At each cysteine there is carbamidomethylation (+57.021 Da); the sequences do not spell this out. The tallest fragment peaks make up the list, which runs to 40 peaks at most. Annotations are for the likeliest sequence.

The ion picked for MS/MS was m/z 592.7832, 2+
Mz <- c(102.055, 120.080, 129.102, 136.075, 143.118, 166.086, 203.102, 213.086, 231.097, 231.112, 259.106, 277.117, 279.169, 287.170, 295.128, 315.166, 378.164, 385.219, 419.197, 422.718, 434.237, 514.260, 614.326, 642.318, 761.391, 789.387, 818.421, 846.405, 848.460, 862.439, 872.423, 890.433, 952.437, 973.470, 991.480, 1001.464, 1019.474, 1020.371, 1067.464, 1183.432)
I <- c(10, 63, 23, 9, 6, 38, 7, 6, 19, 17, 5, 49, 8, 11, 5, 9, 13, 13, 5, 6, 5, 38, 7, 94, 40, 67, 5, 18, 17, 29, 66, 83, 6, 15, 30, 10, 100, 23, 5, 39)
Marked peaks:
ion	m/z
y1 +F	166.086
y2 +E	295.128
b3 +RDI	385.219
b4 +E	514.260
b5 +Q	642.318
b6 +F	789.387
b7 +T	890.433
b8 +E	1019.474
y2-H2O	277.117
y3-H2O	378.164
b7-H2O	872.423
b8-H2O	1001.464
a5	614.326
a6	761.391
a7	862.439
a8	991.480
int. TE-CO	203.102
int. TE-H2O	213.086
int. TE	231.097
Imm-E	102.055
Imm-F	120.080
Peptide: RDIEQFTEF
Estimated probability: 0.99
Elemental formula: C53H77N13O18
Monoisotopic mass: 1183.5510 Da
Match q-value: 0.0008
Protein match: Elongator complex protein 3 (ELP3, Q9H9T3)
Position in protein: 296-304
Stretches of unproven order: R1-I3

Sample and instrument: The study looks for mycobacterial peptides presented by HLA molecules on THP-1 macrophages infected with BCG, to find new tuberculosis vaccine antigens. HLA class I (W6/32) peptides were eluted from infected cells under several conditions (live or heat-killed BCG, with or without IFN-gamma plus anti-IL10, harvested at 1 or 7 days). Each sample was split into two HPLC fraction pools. Sample conditions: organism: Homo sapiens infected with Mycobacterium bovis BCG; strain: THP-1; material: macrophage-like cells (PMA-differentiated); treatment: infection with BCG-GFP; extract: HLA class I-bound peptides (W6/32 immunoprecipitation); fraction: pooled odd HPLC fractions. Take into account that no protease digestion was applied to these peptides. The spectra were recorded on Orbitrap Fusion Lumos.